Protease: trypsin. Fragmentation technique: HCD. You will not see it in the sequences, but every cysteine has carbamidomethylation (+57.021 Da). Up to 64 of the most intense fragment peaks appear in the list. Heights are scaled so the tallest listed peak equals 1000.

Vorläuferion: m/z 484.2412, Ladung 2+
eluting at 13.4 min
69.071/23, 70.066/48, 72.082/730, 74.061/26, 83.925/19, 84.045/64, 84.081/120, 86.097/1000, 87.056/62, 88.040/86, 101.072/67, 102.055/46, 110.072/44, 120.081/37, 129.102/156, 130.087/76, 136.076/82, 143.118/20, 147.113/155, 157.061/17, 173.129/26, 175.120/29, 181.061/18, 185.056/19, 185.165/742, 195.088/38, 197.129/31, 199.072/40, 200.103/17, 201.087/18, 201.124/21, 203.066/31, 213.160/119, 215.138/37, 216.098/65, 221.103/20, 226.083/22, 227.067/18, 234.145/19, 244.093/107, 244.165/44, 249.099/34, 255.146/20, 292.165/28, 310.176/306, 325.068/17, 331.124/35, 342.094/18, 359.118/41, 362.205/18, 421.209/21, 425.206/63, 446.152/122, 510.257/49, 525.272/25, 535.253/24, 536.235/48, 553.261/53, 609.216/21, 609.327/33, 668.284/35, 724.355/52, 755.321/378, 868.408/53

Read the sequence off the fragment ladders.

Precursor at m/z 484.2412 and 2+, hence neutral mass 966.468 Da.

y series, read from the C-terminus, beginning at water plus a proton (19.018):
y1 147.113: +128.095 = K
y2 310.176: +163.063 = Y
y3 425.206: +115.030 = D
y4 553.261: +128.055 = Q
y5 668.284: +115.023 = D
y6 755.321: +87.037 = S
y7 868.408: +113.087 = L/I
End of the y ladder to MH+: 99.07 = V

Calculated mass 966.466 Da; matched peptide VISDQDYK. Note that the steps do not separate L from I.

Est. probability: 0.99
Peak identities:
72.082 → imm. V
84.045 → imm. Q-NH3
84.081 → imm. K-NH3
86.097 → imm. L/I
88.040 → imm. D
101.072 → imm. Q
129.102 → y1-H2O
130.087 → y1-NH3
136.076 → imm. Y
147.113 → y1
173.129 → internal IS-CO
185.056 → internal SD-H2O
185.165 → a2
201.124 → internal IS
203.066 → internal SD
213.160 → b2
216.098 → internal DQ-CO
244.093 → internal DQ
292.165 → y2-H2O
310.176 → y2
331.124 → internal SDQ
359.118 → internal DQD
425.206 → y3
446.152 → internal SDQD
525.272 → b5-H2O
535.253 → y4-H2O
536.235 → y4-NH3
553.261 → y4
668.284 → y5
755.321 → y6
868.408 → y7